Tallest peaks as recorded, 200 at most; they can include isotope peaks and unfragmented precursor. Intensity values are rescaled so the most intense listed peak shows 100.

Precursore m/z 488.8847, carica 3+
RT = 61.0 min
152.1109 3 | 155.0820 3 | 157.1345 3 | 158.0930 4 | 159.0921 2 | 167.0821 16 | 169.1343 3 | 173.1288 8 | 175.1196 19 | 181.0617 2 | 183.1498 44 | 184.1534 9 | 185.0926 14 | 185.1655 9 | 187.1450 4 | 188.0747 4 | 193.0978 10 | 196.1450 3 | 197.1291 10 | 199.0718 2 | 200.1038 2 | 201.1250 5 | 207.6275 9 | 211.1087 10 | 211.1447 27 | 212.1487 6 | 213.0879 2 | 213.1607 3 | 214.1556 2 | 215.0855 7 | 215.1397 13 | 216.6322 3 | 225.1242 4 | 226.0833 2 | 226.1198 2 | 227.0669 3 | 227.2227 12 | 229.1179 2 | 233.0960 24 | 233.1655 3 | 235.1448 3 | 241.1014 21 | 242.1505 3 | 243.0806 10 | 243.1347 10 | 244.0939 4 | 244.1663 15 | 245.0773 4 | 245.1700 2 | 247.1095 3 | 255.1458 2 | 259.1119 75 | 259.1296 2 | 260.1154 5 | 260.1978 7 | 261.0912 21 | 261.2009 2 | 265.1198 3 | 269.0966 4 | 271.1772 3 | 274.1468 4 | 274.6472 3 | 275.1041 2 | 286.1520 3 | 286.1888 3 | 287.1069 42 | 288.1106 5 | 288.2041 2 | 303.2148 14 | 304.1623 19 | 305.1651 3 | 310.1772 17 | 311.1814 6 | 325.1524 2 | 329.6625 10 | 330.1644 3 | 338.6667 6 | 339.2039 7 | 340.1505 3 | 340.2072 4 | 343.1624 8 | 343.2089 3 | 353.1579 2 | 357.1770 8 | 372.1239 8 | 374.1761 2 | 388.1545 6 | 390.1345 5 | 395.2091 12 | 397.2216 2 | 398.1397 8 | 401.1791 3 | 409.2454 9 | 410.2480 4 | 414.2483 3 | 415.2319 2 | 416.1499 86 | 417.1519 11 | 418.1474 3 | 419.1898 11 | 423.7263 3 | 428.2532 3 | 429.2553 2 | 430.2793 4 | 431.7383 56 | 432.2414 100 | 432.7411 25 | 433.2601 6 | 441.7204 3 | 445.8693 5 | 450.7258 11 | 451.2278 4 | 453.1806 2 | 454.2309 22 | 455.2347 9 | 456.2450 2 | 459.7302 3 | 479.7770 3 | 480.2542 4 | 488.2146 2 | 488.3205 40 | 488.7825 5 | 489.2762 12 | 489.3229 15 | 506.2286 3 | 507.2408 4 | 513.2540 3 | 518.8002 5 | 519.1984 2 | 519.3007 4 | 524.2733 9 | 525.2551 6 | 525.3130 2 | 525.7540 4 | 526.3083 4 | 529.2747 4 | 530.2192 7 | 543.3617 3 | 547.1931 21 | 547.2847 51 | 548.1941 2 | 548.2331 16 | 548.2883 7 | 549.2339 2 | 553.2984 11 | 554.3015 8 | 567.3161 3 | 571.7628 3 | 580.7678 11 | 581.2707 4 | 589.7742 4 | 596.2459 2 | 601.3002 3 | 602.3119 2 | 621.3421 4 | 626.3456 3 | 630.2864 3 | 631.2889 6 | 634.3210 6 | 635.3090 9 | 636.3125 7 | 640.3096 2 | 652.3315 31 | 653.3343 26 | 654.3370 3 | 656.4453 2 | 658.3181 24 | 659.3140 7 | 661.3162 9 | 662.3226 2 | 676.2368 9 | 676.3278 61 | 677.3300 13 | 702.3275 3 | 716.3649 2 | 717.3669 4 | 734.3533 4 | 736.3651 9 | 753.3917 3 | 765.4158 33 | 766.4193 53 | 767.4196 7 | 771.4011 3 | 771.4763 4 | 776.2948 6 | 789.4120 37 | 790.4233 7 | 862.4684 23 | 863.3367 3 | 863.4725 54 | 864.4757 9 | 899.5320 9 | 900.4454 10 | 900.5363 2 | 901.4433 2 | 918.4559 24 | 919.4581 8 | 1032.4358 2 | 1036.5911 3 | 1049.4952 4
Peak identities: 303.2148 y2, 152.1109 y2^2, 216.6322 y3^2, 547.2847 y4, 274.1468 y4^2, 676.3278 y5, 338.6667 y5^2, 789.4120 y6, 395.2091 y6^2, 918.4559 y7, 459.7302 y7^2, 1049.4952 y8, 525.2551 y8^2, 589.7742 y9^2, 287.1069 b2, 416.1499 b3, 547.1931 b4, 676.2368 b5, 286.1888 y2-NH3, 414.2483 y3-H2O, 415.2319 y3-NH3, 207.6275 y3-H2O^2, 529.2747 y4-H2O, 658.3181 y5-H2O, 329.6625 y5-H2O^2, 771.4011 y6-H2O, 900.4454 y7-H2O, 450.7258 y7-H2O^2, 580.7678 y9-H2O^2, 269.0966 b2-H2O, 398.1397 b3-H2O, 259.1119 a2, 388.1545 a3, 519.1984 a4, 372.1239 internal EME-H2O, 374.1761 internal MEL, 390.1345 internal EME, 401.1791 internal DER, 530.2192 internal EDER, 260.1154 a2 isotope, 274.6472 y4^2 isotope, 288.1106 b2 isotope, 330.1644 y5-H2O^2 isotope, 417.1519 b3 isotope, 451.2278 y7-H2O^2 isotope, 525.7540 y8^2 isotope, 548.1941 b4 isotope, 548.2883 y4 isotope, 581.2707 y9-H2O^2 isotope, 677.3300 y5 isotope, 901.4433 y7-H2O isotope, 919.4581 y7 isotope
Suggested sequence: [Delta:H(2)C(2)]-EMEMELEDERK
Assignment confidence: 85%
Next best: none of these, probability 15%
PTMs: an acetaldehyde adduct on the N-terminus
Calculated mass: 1463.6272 Da
Error: +3.4 ppm
Intensity explained: 34%
Bonds covered: 8 of 10
Neutral mass: 1463.632 Da

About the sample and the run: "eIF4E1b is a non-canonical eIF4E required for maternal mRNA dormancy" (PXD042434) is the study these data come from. Organism: Danio rerio. The protein sample was treated with trypsin for digestion. Dissociation method: HCD.